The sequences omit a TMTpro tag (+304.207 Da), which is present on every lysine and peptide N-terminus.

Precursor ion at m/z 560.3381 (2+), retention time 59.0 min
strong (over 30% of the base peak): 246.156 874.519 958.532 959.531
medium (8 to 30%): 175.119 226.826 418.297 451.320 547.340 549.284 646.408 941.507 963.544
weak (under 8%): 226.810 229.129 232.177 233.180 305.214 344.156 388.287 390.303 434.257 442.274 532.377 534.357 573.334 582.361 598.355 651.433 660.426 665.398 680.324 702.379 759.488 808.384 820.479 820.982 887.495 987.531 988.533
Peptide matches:
1) LEVIDAR, 99%
Chemical formula: C43[13C]7H87N11[15N]2O15
Calculated monoisotopic mass: 1118.6620 Da
Error: -0.3 ppm
Intensity explained: 50%
Cleavages seen: 6 of 6
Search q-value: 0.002
Observed mass: 1118.662 Da
Peak annotations:
175.119: y1
229.129: y2-17
246.156: y2
305.214: intact tag
344.156: y3-17
390.303: a1
418.297: b1
547.340: b2
573.334: y5
646.408: b3
702.379: y6
759.488: b4
874.519: b5

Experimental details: Digestion: trypsin. Tandem mass spectra were obtained on Orbitrap Fusion Lumos.